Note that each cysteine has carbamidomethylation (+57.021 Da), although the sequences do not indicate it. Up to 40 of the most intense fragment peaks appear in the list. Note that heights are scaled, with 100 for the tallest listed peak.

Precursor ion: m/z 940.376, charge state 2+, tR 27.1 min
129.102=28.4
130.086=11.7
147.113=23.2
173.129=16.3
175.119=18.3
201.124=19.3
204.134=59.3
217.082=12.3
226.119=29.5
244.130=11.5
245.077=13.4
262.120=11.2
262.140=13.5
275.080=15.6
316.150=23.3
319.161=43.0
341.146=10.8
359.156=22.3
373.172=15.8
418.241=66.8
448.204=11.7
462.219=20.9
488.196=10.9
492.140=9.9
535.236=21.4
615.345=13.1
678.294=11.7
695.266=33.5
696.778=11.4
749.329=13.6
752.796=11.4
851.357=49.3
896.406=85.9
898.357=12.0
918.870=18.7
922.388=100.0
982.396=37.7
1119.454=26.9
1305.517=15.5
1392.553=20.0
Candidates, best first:
#1 [Carbamyl]-SLDESGEHMGVCSEDGK 99%
Modified residues: carbamylation on the N-terminus; Protein: Vacuolar protein sorting-associated protein 41 homolog (VPS41, P49754); Residues: 91-107; Protein's organism: Homo sapiens; Order not fixed by the main ion series: S1-L2, G6-E7, G10-V11
Ion assignments: 129.10 = y1-H2O, 130.09 = y1-NH3, 147.11 = y1, 204.13 = y2, 217.08 = internal-ES, 226.12 = b2-H2O, 244.13 = b2, 245.08 = internal-DE, 319.16 = y3, 341.15 = b3-H2O, 359.16 = b3, 448.20 = y4, 488.20 = b4, 492.14 = internal-CSED, 535.24 = y5, 695.27 = y6, 696.78 = y13++, 851.36 = y8, 898.36 = b8, 982.40 = y9, 1119.45 = y10, 1305.52 = y12, 1392.55 = y13

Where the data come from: Sample organism: Homo sapiens. Experimental condition: clinical group: histologically normal; time: adult; material: monocytes; extract: basic reversed-phase peptide fractionation; method: basic reversed-phase fractionation, LTQ Orbitrap Elite; fraction: 07. Fragmentation method: HCD.